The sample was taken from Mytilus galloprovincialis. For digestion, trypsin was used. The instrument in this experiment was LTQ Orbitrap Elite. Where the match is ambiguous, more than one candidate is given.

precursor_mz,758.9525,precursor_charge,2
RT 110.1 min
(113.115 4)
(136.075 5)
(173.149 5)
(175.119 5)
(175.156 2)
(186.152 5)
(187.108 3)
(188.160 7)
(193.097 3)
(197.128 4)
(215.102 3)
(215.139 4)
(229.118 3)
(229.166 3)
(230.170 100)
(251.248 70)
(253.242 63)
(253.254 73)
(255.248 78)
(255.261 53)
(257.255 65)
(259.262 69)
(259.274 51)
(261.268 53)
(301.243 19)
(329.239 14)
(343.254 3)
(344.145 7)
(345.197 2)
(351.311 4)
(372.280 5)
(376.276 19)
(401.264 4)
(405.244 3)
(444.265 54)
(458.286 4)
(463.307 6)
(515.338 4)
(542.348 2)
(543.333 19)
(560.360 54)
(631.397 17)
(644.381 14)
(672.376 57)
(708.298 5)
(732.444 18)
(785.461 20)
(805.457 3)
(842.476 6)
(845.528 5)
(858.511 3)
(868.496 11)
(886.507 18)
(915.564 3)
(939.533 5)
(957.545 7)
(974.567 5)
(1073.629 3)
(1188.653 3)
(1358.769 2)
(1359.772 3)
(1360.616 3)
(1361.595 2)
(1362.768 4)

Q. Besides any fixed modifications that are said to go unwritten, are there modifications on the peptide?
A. Yes, this peptide has a TMT 6/10/11-plex tag on the N-terminus and a TMT 6/10/11-plex tag on K10.

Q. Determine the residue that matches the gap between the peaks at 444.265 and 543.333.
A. With a residue mass of 99.068, valine (V) matches the gap of 99.068.

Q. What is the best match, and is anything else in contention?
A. [TMT6plex]-VDVEITAPSK[TMT6plex] (very strong, 99%)

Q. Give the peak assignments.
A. 230.17: intact tag; 301.24: a1; 329.24: b1; 344.15: int DVE; 376.28: y1; 444.27: b2; 463.31: y2; 515.34: a3; 542.35: y3-H2O; 543.33: b3; 560.36: y3; 631.40: y4; 644.38: a4; 672.38: b4; 732.44: y5; 785.46: b5; 845.53: y6; 858.51: a6; 868.50: b6-H2O; 886.51: b6; 939.53: b7-H2O; 957.55: b7; 974.57: y7